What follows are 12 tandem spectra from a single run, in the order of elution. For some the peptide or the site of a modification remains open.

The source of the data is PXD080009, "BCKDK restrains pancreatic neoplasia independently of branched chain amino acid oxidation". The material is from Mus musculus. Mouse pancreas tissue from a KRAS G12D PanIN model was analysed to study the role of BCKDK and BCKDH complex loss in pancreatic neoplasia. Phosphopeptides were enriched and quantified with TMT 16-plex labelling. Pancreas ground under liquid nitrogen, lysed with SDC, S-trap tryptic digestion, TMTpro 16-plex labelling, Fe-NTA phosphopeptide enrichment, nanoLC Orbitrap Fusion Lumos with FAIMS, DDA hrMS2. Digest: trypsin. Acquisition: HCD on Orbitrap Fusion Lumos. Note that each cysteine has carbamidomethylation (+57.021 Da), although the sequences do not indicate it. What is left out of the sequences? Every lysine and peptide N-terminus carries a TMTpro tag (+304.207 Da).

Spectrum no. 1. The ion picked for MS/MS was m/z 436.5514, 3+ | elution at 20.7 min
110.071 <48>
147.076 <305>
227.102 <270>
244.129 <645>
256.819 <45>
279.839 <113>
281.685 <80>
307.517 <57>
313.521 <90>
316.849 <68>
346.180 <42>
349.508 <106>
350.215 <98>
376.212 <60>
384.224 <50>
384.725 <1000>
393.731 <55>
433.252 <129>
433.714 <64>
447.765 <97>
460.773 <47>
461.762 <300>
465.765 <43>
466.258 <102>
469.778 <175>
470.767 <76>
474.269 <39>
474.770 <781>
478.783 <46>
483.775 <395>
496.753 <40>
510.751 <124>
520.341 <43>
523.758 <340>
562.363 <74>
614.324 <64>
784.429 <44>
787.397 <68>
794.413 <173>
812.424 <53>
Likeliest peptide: TRHS(ph)PTPQ
How sure: very high, 98%
Could also be: none
Calculated mass: 1306.6356 Da | Error: -2.4 ppm | Backbone bonds with an ion: 5 of 7
Interpreted peaks:
* 147.076 = y1+
* 244.129 = y2+
* 562.363 = b2+
* 281.685 = b2++
* 350.215 = b3++
* 433.714 = b4++
* 227.102 = y2-NH3+
* 384.725 = b4-H3PO4++
* 433.252 = b5-H3PO4++
* 483.775 = b6-H3PO4++
* 523.758 = b6-H2O++
* 110.071 = Imm-H

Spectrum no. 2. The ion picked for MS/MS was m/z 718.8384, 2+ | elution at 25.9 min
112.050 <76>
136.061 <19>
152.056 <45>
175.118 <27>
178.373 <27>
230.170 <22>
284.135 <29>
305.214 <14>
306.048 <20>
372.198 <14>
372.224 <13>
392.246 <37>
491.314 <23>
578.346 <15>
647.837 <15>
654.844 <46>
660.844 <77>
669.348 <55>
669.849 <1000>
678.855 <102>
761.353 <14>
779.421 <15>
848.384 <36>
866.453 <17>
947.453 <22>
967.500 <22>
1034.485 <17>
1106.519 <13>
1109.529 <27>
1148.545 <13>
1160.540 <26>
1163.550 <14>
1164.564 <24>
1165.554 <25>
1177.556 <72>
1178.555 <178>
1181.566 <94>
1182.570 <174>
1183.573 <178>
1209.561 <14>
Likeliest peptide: SVSGSGSTAGS(ph)R
How sure: high, 90%
Could also be: none
Calculated mass: 1435.6629 Da | Error: -0.4 ppm | Backbone bonds with an ion: 7 of 11
Interpreted peaks:
* 175.118 = y1+
* 392.246 = b1+
* 491.314 = b2+
* 578.346 = b3+
* 779.421 = b6+
* 866.453 = b7+
* 967.500 = b8+
* 372.198 = y4-H3PO4+
* 761.353 = y9-H3PO4+
* 848.384 = y10-H3PO4+
* 947.453 = y11-H3PO4+
* 669.849 = p-H3PO4++
* 305.214 = tag ion

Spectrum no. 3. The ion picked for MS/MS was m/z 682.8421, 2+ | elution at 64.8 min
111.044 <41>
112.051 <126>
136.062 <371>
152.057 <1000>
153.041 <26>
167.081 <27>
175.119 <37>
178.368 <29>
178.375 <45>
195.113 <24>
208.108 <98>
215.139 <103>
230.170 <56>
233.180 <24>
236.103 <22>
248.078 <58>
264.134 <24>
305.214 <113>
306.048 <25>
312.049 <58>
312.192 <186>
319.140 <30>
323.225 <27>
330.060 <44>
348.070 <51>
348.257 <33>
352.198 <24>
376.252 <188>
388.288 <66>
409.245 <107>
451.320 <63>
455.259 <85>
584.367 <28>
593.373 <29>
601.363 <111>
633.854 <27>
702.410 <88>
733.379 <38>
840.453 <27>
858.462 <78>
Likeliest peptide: APQTSS(ph)PPPV
How sure: high, 85%
Could also be: APQTS(ph)SPPPV - very low, 10%
Calculated mass: 1363.6709 Da | Error: -0.9 ppm | Backbone bonds with an ion: 6 of 9
Interpreted peaks, assuming the first:
* 215.139 = y2+
* 312.192 = y3+
* 409.245 = y4+
* 376.252 = b1+
* 601.363 = b3+
* 702.410 = b4+
* 858.462 = b6-H3PO4+
* 348.257 = a1+
* 633.854 = p-H3PO4++
* 305.214 = tag ion

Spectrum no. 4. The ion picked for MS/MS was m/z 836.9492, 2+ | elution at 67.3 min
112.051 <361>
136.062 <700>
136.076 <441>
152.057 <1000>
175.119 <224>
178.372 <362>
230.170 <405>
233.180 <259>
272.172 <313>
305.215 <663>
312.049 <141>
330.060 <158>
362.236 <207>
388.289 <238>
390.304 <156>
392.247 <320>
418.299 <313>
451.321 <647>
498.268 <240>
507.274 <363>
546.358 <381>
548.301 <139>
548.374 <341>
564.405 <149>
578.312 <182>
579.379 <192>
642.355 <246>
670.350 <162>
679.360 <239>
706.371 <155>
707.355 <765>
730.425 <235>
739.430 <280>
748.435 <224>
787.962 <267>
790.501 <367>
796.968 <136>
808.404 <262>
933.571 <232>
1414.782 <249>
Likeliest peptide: GPGGS(ph)PSGLQK
How sure: moderate, 65%
Could also be: none
Interpreted peaks:
* 451.321 = y1+
* 579.379 = y2+
* 933.571 = y6+
* 362.236 = b1+
* 642.355 = b5-H3PO4+
* 787.962 = p-H3PO4++
* 305.215 = tag ion

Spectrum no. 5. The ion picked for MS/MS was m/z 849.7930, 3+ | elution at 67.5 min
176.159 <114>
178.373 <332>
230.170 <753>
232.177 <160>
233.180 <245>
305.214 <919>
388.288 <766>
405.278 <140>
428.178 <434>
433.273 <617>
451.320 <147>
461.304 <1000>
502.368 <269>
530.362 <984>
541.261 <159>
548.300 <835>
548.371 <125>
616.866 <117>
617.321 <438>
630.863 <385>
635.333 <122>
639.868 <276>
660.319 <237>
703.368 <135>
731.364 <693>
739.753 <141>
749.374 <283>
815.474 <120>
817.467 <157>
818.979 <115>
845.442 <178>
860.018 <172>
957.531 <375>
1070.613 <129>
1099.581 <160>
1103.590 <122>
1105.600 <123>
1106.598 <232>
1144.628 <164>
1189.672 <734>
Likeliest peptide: QDS(ph)NPKPKPSNEIT
How sure: moderate, 65%
Could also be: none
Interpreted peaks:
* 660.319 = y6+
* 1189.672 = y8+
* 860.018 = y10++
* 433.273 = b1+
* 548.300 = b2+
* 617.321 = b3-H3PO4+
* 731.364 = b4-H3PO4+
* 630.863 = b6-H3PO4++
* 405.278 = a1+
* 428.178 = internal-PSNE
* 541.261 = internal-PSNEI
* 957.531 = internal-PKPSNE
* 305.214 = tag ion

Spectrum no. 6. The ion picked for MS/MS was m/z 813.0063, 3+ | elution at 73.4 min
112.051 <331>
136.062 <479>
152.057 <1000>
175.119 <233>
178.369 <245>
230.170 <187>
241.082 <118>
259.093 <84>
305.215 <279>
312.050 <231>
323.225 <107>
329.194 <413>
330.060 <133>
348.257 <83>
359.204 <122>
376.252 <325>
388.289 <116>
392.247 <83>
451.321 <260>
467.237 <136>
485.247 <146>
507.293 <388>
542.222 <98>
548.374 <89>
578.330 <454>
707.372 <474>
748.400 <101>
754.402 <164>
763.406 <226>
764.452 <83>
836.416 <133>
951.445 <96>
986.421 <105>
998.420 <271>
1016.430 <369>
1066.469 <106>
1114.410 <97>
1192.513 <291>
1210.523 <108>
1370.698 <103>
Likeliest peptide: AMAEEDN(deam)GSIGEET(ph)DSSPGR
How sure: high, 90%
Could also be: none
Calculated mass: 2435.9960 Da | Error: +0.4 ppm | Backbone bonds with an ion: 11 of 19
Interpreted peaks:
* 175.119 = y1+
* 329.194 = y3+
* 1114.410 = y10+
* 376.252 = b1+
* 507.293 = b2+
* 578.330 = b3+
* 707.372 = b4+
* 836.416 = b5+
* 951.445 = b6+
* 1066.469 = b7+
* 1210.523 = b9+
* 485.247 = y5-H2O+
* 1016.430 = y10-H3PO4+
* 1192.513 = b9-H2O+
* 348.257 = a1+
* 241.082 = internal-EE-H2O
* 259.093 = internal-EE
* 305.215 = tag ion

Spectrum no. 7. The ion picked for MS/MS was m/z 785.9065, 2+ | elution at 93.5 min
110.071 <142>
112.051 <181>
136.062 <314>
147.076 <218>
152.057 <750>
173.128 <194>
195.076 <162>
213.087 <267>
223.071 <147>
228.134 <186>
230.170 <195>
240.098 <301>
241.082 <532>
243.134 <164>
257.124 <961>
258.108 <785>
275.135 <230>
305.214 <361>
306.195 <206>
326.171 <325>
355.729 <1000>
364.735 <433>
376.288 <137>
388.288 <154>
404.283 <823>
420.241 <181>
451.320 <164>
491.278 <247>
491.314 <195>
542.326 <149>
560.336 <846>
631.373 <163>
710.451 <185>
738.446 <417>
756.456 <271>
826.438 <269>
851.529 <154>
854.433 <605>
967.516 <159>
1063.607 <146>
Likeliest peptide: VSS(ph)PVLETVQQ
How sure: very high, 99%
Could also be: none
Calculated mass: 1569.7976 Da | Error: +0.5 ppm | Backbone bonds with an ion: 6 of 10
Interpreted peaks:
* 147.076 = y1+
* 275.135 = y2+
* 404.283 = b1+
* 491.314 = b2+
* 854.433 = b5+
* 967.516 = b6+
* 257.124 = y2-H2O+
* 258.108 = y2-NH3+
* 560.336 = b3-H3PO4+
* 756.456 = b5-H3PO4+
* 376.288 = a1+
* 826.438 = a5+
* 305.214 = tag ion

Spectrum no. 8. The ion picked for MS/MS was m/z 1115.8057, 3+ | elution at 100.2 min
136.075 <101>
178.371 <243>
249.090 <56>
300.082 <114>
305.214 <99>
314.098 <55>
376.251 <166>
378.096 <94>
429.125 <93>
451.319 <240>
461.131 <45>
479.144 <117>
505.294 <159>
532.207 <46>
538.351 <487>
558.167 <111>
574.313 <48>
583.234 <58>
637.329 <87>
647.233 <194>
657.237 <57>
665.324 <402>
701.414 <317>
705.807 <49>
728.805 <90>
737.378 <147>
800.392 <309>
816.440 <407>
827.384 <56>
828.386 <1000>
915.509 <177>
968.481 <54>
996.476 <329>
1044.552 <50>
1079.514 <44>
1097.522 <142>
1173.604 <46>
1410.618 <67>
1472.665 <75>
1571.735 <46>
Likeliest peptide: AECYPATMDDM(ox)AVDS(ph)DEEVDYSK
How sure: low, 55%
Could also be: AECYPATM(ox)DDMAVDS(ph)DEEVDYSK - low, 45%
Interpreted peaks, assuming the first:
* 451.319 = y1+
* 538.351 = y2+
* 701.414 = y3+
* 816.440 = y4+
* 915.509 = y5+
* 1044.552 = y6+
* 1173.604 = y7+
* 376.251 = b1+
* 505.294 = b2+
* 665.324 = b3+
* 828.386 = b4+
* 996.476 = b6+
* 1097.522 = b7+
* 1472.665 = y10-H3PO4+
* 1571.735 = y11-H3PO4+
* 1079.514 = b7-H2O+
* 637.329 = a3+
* 800.392 = a4+
* 968.481 = a6+
* 378.096 = internal-DDM(ox)
* 136.075 = Imm-Y
* 305.214 = tag ion

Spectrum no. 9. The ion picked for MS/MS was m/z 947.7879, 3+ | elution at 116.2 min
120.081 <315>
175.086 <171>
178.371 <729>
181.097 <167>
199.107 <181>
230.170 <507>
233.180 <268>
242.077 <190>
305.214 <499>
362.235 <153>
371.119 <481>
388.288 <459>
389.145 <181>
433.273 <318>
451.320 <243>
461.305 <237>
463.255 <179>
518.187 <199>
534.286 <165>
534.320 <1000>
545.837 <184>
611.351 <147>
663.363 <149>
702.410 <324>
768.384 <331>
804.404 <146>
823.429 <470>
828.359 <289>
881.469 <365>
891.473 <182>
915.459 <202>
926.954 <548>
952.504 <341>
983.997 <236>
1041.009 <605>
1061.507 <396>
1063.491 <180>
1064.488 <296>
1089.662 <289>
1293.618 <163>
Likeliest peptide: GGDYALAPGS(ph)Q(deam)TSDLSLPDCK
How sure: low, 60%
Could also be: GGDYALAPGSQTSDLS(ph)LPDCK as its M+1 isotope - very low, 10%
Interpreted peaks, assuming the first:
* 451.320 = y1+
* 611.351 = y2+
* 823.429 = y4+
* 362.235 = b1+
* 534.286 = b3+
* 768.384 = b5+
* 881.469 = b6+
* 952.504 = b7+
* 1064.488 = y17-NH3++
* 305.214 = tag ion

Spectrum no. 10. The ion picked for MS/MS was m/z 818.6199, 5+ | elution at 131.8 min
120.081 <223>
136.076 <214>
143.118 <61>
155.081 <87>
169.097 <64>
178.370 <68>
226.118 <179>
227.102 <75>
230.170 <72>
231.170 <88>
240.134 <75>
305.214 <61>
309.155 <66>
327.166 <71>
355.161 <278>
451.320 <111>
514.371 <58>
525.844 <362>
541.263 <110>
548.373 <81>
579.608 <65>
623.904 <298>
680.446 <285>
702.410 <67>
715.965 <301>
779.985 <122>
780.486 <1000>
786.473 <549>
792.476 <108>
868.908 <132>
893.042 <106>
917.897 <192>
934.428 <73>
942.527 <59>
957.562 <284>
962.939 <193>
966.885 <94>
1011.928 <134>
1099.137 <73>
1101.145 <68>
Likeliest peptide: ALEKPVLAEPQEPAASVDTAGPEPSCS(ph)PAAGAAVL
How sure: low, 45%
Could also be: ALEKPVLAEPQEPAASVDTAGPEPS(ph)CSPAAGAAVL - very low, 5%; ALEKPVLAEPQEPAAS(ph)VDTAGPEPSCSPAAGAAVL - very low, 5%
Interpreted peaks, assuming the first:
* 231.170 = y2+
* 525.844 = b4++
* 623.904 = b6++
* 680.446 = b7++
* 715.965 = b8++
* 780.486 = b9++
* 893.042 = b11++
* 957.562 = b12++
* 155.081 = internal-GP
* 169.097 = internal-PA
* 226.118 = internal-PQ
* 227.102 = internal-EP
* 240.134 = internal-PAA
* 327.166 = internal-PAAS
* 355.161 = internal-EPQ
* 541.263 = internal-PAASVD
* 305.214 = tag ion

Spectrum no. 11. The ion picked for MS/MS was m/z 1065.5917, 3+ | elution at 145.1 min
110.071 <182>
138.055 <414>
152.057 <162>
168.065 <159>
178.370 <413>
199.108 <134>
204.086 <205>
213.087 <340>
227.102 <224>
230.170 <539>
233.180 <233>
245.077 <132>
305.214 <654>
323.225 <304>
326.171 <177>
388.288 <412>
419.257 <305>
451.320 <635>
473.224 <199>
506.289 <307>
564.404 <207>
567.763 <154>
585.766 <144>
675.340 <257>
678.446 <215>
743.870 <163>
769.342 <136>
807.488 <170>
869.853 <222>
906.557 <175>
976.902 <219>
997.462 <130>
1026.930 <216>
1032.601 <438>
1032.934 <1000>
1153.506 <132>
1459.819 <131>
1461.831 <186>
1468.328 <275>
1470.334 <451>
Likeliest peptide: NSPT(ph)FKSFEEKVENLK as its M+1 isotope
How sure: low, 40%
Could also be: NSPTFKS(ph)FEEKVENLK as its M+1 isotope - low, 40%; NS(ph)PTFKSFEEKVENLK as its M+1 isotope - very low, 5%
Interpreted peaks, assuming the first:
* 451.320 = y1+
* 564.404 = y2+
* 678.446 = y3+
* 807.488 = y4+
* 906.557 = y5+
* 419.257 = b1+
* 506.289 = b2+
* 1032.601 = p-H3PO4+++
* 305.214 = tag ion
* 1032.934 = p-H3PO4+++ M+1

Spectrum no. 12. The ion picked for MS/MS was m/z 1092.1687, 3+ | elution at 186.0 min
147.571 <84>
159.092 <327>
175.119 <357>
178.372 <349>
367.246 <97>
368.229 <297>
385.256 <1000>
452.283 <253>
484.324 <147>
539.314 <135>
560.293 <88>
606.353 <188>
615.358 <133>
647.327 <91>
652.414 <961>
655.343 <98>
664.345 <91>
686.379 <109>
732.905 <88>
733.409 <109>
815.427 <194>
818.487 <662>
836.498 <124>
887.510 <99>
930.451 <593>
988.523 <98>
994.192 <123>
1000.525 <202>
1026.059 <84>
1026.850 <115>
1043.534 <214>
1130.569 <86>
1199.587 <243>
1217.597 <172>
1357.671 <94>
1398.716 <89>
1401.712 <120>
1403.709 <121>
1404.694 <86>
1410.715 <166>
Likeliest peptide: FSFEDLSSWLPS(ph)S(ph)PARS(ph)PSPAVPLR
How sure: low, 50%
Could also be: FSFEDLSSWLPS(ph)S(ph)PARSPS(ph)PAVPLR - very low, 20%; FSFEDLSSWLPSS(ph)PARS(ph)PS(ph)PAVPLR - very low, 15%
Interpreted peaks, assuming the first:
* 175.119 = y1+
* 385.256 = y3+
* 484.324 = y4+
* 652.414 = y6+
* 836.498 = y8+
* 664.345 = y12++
* 452.283 = b1+
* 539.314 = b2+
* 686.379 = b3+
* 815.427 = b4+
* 930.451 = b5+
* 1043.534 = b6+
* 1130.569 = b7+
* 1217.597 = b8+
* 367.246 = y3-H2O+
* 368.229 = y3-NH3+
* 818.487 = y8-H2O+
* 615.358 = y12-H3PO4++
* 655.343 = y12-H2O++
* 1199.587 = b8-H2O+
* 159.092 = Imm-W